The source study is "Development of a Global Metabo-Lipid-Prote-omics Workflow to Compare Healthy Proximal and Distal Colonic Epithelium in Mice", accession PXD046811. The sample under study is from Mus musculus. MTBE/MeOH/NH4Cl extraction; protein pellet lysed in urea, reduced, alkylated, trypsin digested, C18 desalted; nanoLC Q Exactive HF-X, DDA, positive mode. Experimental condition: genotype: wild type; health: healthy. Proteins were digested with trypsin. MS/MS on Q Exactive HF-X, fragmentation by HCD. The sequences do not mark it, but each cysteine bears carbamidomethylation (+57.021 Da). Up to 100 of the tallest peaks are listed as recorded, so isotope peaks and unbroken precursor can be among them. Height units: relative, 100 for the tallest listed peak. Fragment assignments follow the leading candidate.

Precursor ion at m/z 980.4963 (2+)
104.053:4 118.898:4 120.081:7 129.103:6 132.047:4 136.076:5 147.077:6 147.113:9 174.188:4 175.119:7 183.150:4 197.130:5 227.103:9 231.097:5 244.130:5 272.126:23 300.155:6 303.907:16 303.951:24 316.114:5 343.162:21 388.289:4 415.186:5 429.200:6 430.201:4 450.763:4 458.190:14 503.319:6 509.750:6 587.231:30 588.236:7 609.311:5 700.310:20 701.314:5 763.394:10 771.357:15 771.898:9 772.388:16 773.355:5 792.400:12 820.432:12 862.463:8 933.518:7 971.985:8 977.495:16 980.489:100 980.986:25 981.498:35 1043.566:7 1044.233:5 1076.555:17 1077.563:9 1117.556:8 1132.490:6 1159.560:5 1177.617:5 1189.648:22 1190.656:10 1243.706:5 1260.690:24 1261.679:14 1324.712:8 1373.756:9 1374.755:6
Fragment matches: 147.113: y1 | 388.289: y3 | 503.319: y4 | 763.394: y6 | 862.463: y7 | 977.495: y8 | 1076.555: y9 | 1189.648: y10 | 1260.690: y11 | 1373.756: y12 | 272.126: b2 | 343.162: b3 | 458.190: b4 | 587.231: b5 | 700.310: b6 | 771.357: b7 | 129.103: y1-H2O | 244.130: a2 | 971.985: parent-NH3 2+ | 300.155: int. LAD | 316.114: int. ADE | 429.200: int. LADE | 104.053: imm(M) | 588.236: b5 iso1 | 701.314: b6 iso1 | 1077.563: y9 iso1 | 1190.656: y10 iso1 | 1374.755: y12 iso1
Proposed peptide: [+43.0058]-DLADELALVDVMEDKLK
Chance of being right: 0.85
Alternative assignments: none
Monoisotopic mass: 1958.9871 Da | Intensity explained: 44% | Cleavages seen: 13 of 16 | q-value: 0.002 | Protein match: L-lactate dehydrogenase A chain (Ldha, P06151) | Organism: Mus musculus